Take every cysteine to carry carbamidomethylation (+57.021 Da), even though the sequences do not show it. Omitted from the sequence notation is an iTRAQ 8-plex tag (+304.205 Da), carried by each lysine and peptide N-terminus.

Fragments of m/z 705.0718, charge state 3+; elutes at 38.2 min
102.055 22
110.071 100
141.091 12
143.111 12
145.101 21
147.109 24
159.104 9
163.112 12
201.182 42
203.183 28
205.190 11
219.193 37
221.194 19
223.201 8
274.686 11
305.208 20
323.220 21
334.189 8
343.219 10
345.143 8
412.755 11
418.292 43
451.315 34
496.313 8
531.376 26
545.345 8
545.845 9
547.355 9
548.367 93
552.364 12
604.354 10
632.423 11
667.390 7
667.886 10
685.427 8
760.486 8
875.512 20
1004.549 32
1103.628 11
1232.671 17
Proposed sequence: LLTQDEVEPVHPK
Posterior probability: 99%
Lower-ranked matches: none
PTMs: only the fixed ones | Chemical formula: C81[13C]14H157N23[15N]2O28 | Precursor mass error: -4.9 ppm | Share of listed intensity explained: 57% | Bonds covered: 11 of 12 | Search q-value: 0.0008 | Order not shown by the fragments: P9-V10
Annotated peaks:
102.055  imm E
110.071  imm H
274.686  y2 2+
305.208  cleaved tag
343.219  y3 2+
418.292  b1
451.315  y1
531.376  b2
548.367  y2
632.423  b3
685.427  y3
760.486  b4
875.512  b5
1004.549  b6
1103.628  b7
1232.671  b8

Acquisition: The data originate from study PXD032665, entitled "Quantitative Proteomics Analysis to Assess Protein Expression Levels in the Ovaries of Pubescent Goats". Sample source (organism): Capra hircus. Experimental condition: strain: Anhui white goat; material: ovary; itraq mix: prepubertal and pubertal ovaries. Proteins were digested with trypsin. The measurements were made on Q Exactive HF.